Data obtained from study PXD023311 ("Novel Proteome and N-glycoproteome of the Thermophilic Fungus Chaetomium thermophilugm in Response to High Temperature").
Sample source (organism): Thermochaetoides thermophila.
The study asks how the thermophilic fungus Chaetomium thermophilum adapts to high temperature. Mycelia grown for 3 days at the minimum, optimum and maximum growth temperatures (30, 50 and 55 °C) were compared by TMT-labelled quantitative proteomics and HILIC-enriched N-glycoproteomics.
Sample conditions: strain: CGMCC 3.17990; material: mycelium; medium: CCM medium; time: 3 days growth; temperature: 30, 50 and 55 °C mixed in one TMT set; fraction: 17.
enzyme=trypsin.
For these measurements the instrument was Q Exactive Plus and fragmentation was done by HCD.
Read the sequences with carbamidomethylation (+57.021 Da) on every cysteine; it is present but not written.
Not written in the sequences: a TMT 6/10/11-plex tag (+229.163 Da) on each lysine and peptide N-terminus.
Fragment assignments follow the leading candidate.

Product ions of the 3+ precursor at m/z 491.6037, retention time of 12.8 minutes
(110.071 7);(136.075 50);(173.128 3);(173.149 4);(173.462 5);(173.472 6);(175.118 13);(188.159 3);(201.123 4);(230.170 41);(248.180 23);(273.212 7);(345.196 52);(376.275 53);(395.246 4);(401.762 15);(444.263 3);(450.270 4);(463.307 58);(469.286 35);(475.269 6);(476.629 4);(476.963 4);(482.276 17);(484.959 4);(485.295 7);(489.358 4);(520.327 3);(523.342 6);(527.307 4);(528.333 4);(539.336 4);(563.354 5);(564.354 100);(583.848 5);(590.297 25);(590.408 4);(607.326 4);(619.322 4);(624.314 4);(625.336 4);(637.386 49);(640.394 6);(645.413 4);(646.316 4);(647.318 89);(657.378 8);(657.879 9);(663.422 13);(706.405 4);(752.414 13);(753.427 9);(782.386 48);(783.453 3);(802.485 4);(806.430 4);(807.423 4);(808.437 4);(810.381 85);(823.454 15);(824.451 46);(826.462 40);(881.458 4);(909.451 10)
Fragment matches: y1 (376.275), y2 (463.307), y3 (564.354), y4 (663.422), b3 (475.269), b4 (590.297), b5 (647.318), b6 (810.381), b7 (909.451), y4-H2O (645.413), a5 (619.322), a6 (782.386), a7 (881.458), internal VT-CO (173.128), internal VT (201.123), immonium Y (136.075), tag ion (230.170)
Best hit: TGSN[+0.9840]GYVTSK, probability 99%
Mods: deamidation on N4 | Elemental formula: C58[13C]8H107N13[15N]2O22 | Intensity explained: 55% | Observed mass: 1471.789 Da